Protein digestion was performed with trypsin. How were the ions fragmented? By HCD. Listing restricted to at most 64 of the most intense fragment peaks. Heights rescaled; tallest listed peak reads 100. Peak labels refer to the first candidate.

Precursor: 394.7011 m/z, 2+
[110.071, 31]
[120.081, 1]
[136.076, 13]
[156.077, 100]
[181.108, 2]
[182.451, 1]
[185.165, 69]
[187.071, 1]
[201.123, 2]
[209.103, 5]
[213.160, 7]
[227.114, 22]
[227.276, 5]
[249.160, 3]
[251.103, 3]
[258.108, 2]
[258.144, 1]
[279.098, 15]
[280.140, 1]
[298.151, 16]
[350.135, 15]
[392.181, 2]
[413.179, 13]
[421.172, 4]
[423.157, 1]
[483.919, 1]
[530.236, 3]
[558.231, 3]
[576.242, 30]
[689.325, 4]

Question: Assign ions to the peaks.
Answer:
* 156.077 = y1
* 185.165 = a2
* 110.071 = immonium H
* 576.242 = y5
* 227.114 = y2
* 298.151 = y3
* 350.135 = int(YDA)
* 279.098 = int(YD)
* 413.179 = y4
* 136.076 = immonium Y
* 213.160 = b2
* 209.103 = y2-H2O
* 421.172 = int(YDAA)
* 689.325 = y6
* 558.231 = y5-H2O
* 251.103 = int(YD-CO)
* 258.108 = int(DAA)
* 392.181 = int(IYD)
* 280.140 = y3-H2O
* 187.071 = int(DA)

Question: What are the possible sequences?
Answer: VIYDAAH
Match probability: 0.99
Next best: none in contention